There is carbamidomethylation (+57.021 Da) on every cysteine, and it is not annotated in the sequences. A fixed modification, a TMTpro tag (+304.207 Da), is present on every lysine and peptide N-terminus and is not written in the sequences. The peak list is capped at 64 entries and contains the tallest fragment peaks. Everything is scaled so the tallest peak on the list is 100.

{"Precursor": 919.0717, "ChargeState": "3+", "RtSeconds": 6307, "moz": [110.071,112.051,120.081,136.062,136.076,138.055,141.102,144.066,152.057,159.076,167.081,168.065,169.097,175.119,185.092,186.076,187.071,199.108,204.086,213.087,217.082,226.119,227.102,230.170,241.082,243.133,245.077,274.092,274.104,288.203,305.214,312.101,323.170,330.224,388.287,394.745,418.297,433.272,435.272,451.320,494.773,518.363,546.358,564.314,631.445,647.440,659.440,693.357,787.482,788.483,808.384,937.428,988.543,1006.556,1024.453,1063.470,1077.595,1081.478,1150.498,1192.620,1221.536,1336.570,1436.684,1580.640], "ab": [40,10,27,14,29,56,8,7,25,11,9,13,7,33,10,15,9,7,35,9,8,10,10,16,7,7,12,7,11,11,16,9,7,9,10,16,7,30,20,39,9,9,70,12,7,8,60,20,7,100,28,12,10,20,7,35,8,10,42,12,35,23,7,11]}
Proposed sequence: QIIEMSADEDAS[Phospho]GSEDEEFIR
Probability: 80%
Not ruled out: QIIEMSADEDASGS[Phospho]EDEEFIR, probability 20%
Species: Rattus norvegicus
Measured neutral mass: 2754.193 Da
Assignments (first sequence): 120.081 F immonium | 159.076 int(SA) | 175.119 y1 | 187.071 int(AD) | 217.082 int(SE) | 243.133 int(IE) | 245.077 int(DE) | 274.104 int(SAD) | 288.203 y2 | 305.214 tag ion | 433.272 b1 | 435.272 y3 | 518.363 a2 | 546.358 b2 | 564.314 y4 | 631.445 a3 | 659.440 b3 | 693.357 y5 | 788.483 b4 | 808.384 y6 | 937.428 y7 | 988.543 b6-H2O | 1006.556 b6 | 1024.453 y8 | 1063.470 y9-H2O | 1077.595 b7 | 1081.478 y9 | 1150.498 y10-H3PO4 | 1192.620 b8 | 1221.536 y11-H3PO4 | 1336.570 y12-H3PO4 | 1436.684 b10 | 1580.640 y14-H3PO4

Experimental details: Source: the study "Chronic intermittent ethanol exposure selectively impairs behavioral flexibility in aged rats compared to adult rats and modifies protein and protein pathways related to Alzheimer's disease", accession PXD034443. Species of origin: Rattus norvegicus. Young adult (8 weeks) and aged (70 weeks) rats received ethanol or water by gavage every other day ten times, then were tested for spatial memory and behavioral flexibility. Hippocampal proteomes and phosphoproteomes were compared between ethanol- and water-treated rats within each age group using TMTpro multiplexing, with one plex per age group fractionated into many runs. Sample details: material: hippocampus; time: young adult (8 weeks old at start); extract: phosphopeptide enrichment; tmt mix: ethanol gavage and water gavage rats; fraction: 10. enzyme=trypsin. Run on Q Exactive HF.